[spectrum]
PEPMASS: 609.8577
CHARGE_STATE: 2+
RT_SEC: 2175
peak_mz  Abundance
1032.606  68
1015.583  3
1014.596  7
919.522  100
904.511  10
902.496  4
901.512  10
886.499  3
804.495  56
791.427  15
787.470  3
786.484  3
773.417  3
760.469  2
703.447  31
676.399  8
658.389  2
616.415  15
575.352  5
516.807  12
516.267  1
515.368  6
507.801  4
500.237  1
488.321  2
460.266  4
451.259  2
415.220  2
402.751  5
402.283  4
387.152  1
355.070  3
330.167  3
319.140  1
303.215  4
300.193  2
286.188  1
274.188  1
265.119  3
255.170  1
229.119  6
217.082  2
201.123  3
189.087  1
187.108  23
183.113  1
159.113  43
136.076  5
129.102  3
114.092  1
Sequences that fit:
1) SVIDTSTIVRK [0.99]
Modified residues: none
Formula: C52H95N15O18
Monoisotopic mass: 1217.6980 Da
Backbone bonds with an ion: 8 of 10
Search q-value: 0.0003
Measured neutral mass: 1217.701 Da
Residues the ladder does not order: S1-V2, R10-K11
Matched peaks: y2 = 303.22; y3 = 402.28; y4 = 515.37; y5 = 616.42; y6 = 703.45; y7 = 804.50; y7(2+) = 402.75; y8 = 919.52; y8(2+) = 460.27; y9 = 1032.61; y9(2+) = 516.81; b2 = 187.11; b3 = 300.19; b4 = 415.22; b5 = 516.27; y1-18 = 129.10; y2-17 = 286.19; y7-18 = 786.48; y7-17 = 787.47; y8-18 = 901.51; y8-17 = 902.50; y8-18(2+) = 451.26; y9-18 = 1014.60; y9-17 = 1015.58; y9-18(2+) = 507.80; a2 = 159.11; int. TS = 189.09; int. ID-28 = 201.12; int. DT = 217.08; int. ID = 229.12; int. IDT = 330.17

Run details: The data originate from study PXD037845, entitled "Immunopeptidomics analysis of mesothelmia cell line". The sample under study is from Homo sapiens. Peptides analyzed as is, no protease digest. Spectra were acquired on Orbitrap Fusion.